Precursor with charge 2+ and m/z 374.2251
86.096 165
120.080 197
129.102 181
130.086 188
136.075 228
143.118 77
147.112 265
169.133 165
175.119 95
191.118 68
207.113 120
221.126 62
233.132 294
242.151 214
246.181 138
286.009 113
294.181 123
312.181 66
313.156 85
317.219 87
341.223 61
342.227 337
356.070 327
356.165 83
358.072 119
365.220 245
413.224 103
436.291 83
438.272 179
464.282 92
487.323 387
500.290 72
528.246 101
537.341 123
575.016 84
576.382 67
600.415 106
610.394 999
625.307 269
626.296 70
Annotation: 147.112 y1 +K; 246.181 y2 +V; 317.219 y3 +A; 487.323 y5 +GL; 600.415 y6 +L; 129.102 y1-H2O; 130.086 y1-NH3; 413.224 b4-H2O; 438.272 b5-CH4SO; 537.341 b6-CH4SO; 233.132 a2; 342.227 p-CH4SO++; 365.220 p-H2O++; 242.151 internal GLA; 86.096 immonium L/I
Peptide call: M[Oxidation]LGLAVK
Est. probability: 99%
Theoretical neutral mass: 746.4360 Da
Mass error: -0.5 ppm
Explained intensity: 44%
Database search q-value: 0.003
Protein: Prohibitin (Phb2, A8DYI6)
Location: 238-244
Organism: Drosophila melanogaster
Observed mass: 746.436 Da

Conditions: Sampled organism(s): Drosophila melanogaster. Conditions of this sample: strain: S2 cells; material: nuclear extract; extract: immunoprecipitation eluate. The proteins were cleaved with trypsin. Data acquired on Orbitrap Fusion Lumos.